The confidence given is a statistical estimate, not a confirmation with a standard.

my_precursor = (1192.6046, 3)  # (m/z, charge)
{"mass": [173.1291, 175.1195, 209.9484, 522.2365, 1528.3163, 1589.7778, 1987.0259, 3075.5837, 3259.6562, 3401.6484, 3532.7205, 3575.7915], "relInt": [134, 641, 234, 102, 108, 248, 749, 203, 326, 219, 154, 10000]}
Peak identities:
  175.1195 y1 +R
  522.2365 y4 +MTD
  1589.7778 y14
  1987.0259 b18
  3401.6484 b31
  173.1291 a2
  3575.7915 prec
Rank 1: TVDADYVLITVGRRPNTDELGLEQVGIEMTDR
Probability correct: 0.60
Alternative assignments: nothing close
Precursor neutral mass: 3574.792 Da

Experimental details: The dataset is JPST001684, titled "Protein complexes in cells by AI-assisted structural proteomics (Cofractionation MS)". The sample originates from Bacillus subtilis subsp. subtilis str. 168. Recorded for this sample: strain: 168. The protease used was trypsin. Measurements were performed with Q Exactive as the instrument.